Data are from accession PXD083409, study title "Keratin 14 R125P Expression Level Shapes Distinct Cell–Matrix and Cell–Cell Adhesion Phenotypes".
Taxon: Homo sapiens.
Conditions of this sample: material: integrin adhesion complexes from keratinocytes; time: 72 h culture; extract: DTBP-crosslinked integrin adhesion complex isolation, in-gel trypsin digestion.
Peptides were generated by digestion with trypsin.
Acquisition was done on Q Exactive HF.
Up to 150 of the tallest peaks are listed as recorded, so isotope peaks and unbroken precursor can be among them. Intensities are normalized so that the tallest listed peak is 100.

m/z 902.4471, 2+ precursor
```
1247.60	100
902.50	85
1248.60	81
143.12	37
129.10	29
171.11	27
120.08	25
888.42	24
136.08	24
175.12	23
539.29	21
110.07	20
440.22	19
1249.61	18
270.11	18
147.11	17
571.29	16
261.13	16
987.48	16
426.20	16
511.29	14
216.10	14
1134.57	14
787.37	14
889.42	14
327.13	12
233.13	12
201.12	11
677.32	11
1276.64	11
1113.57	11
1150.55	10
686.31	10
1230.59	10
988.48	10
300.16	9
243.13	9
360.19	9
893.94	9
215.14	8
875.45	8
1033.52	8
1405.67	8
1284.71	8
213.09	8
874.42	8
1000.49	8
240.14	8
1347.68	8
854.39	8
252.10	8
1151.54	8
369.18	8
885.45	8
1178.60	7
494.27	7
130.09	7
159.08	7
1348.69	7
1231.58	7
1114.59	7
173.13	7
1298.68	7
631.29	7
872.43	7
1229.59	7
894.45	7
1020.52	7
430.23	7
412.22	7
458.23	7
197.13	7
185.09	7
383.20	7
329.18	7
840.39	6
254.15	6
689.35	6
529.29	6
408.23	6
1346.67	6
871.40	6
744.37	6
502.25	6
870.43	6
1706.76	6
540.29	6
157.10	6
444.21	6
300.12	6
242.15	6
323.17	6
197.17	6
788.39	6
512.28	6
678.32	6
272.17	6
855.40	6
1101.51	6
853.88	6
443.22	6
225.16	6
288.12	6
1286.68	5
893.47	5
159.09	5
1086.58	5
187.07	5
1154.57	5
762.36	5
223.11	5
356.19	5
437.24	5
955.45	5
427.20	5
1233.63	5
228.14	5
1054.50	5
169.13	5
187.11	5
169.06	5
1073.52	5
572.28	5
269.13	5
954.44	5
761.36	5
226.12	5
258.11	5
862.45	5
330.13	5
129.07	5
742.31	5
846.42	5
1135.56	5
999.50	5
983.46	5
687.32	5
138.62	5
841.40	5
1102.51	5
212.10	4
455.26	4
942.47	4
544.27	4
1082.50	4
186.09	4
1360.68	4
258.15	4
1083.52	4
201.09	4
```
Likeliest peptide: GIEGTVPYVTTDYNFK
Match confidence: confident
Calculated monoisotopic mass: 1802.8727 Da; Error: +3.9 ppm; Protein match: Polynucleotide 5'-hydroxyl-kinase NOL9 (NOL9, Q5SY16); Species: Homo sapiens; Measured neutral mass: 1802.880 Da
Fragment annotation: 1247.60: y10, 1248.60: y10 M+1, 143.12: a2, 129.10: y1-H2O, 171.11: b2, 120.08: F immonium, 888.42: y7, 136.08: Y immonium, 539.29: b6-H2O, 440.22: b5-H2O, 1249.61: y10 M+2, 270.11: internal EGT-H2O, 147.11: y1, 571.29: y4, 987.48: y8, 787.37: y6, 889.42: y7 M+1, 677.32: internal PYVTTD, 1150.55: y9, 686.31: y5, 1230.59: y10-NH3, 988.48: y8 M+1, 300.16: b3, 360.19: internal VPY, 893.94: precursor-NH3²⁺, 240.14: internal GTV-H2O, 1347.68: y11 M+1, 130.09: y1-NH3, 1348.69: y11 M+2, 1229.59: y10-H2O, 894.45: precursor-NH3²⁺ M+1, 430.23: a5, 458.23: b5, 408.23: y3, 1346.67: y11, 540.29: b6-H2O M+1, 678.32: internal PYVTTD M+1, 288.12: internal EGT, 258.15: internal GTV